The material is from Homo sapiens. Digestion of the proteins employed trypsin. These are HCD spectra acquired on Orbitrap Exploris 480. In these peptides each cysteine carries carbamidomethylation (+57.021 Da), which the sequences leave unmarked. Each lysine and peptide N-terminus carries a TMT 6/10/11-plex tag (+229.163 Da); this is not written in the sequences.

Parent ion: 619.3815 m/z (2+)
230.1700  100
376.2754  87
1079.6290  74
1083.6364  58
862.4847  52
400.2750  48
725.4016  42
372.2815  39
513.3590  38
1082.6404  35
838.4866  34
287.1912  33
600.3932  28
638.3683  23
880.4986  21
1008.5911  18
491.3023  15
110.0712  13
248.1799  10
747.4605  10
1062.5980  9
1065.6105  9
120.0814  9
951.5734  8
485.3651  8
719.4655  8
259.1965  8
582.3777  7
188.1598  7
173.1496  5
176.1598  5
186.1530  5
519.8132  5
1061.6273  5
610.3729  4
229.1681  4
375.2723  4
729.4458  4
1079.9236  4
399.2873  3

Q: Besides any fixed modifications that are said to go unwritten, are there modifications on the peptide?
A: No.

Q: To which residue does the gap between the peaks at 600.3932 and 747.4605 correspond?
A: That is a gap of 147.0673, so it matches phenylalanine (F) (residue mass 147.0684).

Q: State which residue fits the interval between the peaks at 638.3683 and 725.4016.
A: The separation is 87.0333, consistent with serine (S) at residue mass 87.0320.

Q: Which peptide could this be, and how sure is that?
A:
1. GILSFDK [very high, 99%]

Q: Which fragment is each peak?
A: 230.1700 intact tag, 376.2754 y1, 862.4847 b6, 400.2750 b2, 725.4016 y4, 372.2815 a2, 513.3590 b3, 838.4866 y5, 287.1912 b1, 600.3932 b4, 638.3683 y3, 491.3023 y2, 747.4605 b5, 120.0814 immonium F, 951.5734 y6, 485.3651 a3, 719.4655 a5, 259.1965 a1, 582.3777 b4-H2O, 610.3729 prec-H2O++, 729.4458 b5-H2O